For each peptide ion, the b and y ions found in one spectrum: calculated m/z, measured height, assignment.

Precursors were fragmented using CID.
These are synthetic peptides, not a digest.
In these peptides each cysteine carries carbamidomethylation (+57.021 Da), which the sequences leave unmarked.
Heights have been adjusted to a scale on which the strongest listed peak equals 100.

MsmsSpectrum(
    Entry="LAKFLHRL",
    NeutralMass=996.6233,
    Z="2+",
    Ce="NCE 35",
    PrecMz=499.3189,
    masses=[185.128, 230.650, 288.203, 313.223, 343.211, 407.258, 425.262, 433.772, 442.777, 460.292, 538.346, 573.376, 685.414, 710.435, 813.509, 884.547],
    heights=[3, 2, 11, 8, 3, 100, 36, 47, 94, 27, 55, 14, 81, 9, 9, 2],
    ann=["b2", "b4++", "y2", "b3", "y5++", "y6++", "y3", "b7++", "y7++", "b4", "y4", "b5", "y5", "b6", "y6", "y7"]
)

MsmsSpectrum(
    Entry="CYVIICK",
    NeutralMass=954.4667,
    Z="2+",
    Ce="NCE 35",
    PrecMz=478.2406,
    masses=[147.113, 307.143, 316.694, 324.101, 420.228, 423.170, 533.312, 536.254, 632.380, 649.338, 795.443, 809.368],
    heights=[2, 19, 1, 32, 31, 38, 57, 10, 100, 5, 4, 5],
    ann=["y1", "y2", "y5++", "b2", "y3", "b3", "y4", "b4", "y5", "b5", "y6", "b6"]
)

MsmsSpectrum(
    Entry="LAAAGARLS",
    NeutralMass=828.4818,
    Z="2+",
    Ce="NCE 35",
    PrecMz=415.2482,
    masses=[185.128, 219.134, 256.166, 306.185, 323.188, 327.203, 358.706, 362.727, 375.235, 384.224, 446.272, 455.261, 503.294, 574.331, 611.362, 645.368, 716.405, 724.446],
    heights=[47, 5, 31, 3, 23, 39, 3, 15, 8, 9, 15, 5, 96, 40, 9, 100, 7, 5],
    ann=["b2", "y2", "b3", "b7++", "y7++", "b4", "y8++", "b8++", "y3", "b5", "y4", "b6", "y5", "y6", "b7", "y7", "y8", "b8"]
)

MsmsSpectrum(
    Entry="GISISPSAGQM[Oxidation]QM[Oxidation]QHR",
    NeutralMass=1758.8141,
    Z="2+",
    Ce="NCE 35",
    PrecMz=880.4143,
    masses=[440.236, 458.261, 587.272, 651.788, 695.304, 715.330, 751.846, 795.362, 851.904, 862.366, 898.463, 1047.446, 1118.483, 1302.568, 1389.600, 1585.710],
    heights=[11, 11, 11, 100, 63, 11, 21, 58, 11, 84, 47, 37, 5, 74, 21, 11],
    ann=["y3", "b5", "y4", "y11++", "y12++", "y5", "y13++", "y14++", "y15++", "y6", "b10", "y8", "y9", "y11", "y12", "b15"]
)

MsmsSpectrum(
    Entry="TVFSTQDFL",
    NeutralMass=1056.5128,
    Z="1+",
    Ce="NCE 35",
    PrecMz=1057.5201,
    masses=[348.192, 435.224, 522.256, 536.271, 623.304, 664.330, 710.336, 779.357, 857.404, 926.425],
    heights=[3, 1, 14, 4, 13, 17, 18, 63, 82, 100],
    ann=["b3", "b4", "y4", "b5", "y5", "b6", "y6", "b7", "y7", "b8"]
)

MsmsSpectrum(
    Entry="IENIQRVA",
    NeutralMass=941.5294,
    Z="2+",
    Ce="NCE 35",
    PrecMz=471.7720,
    masses=[189.123, 243.134, 345.224, 350.709, 357.177, 377.714, 415.230, 427.248, 586.367, 598.320, 700.410, 754.421, 829.453],
    heights=[5, 29, 19, 3, 18, 22, 4, 100, 11, 7, 61, 14, 3],
    ann=["y2", "b2", "y3", "y6++", "b3", "b6++", "y7++", "b7++", "y5", "b5", "y6", "b6", "y7"]
)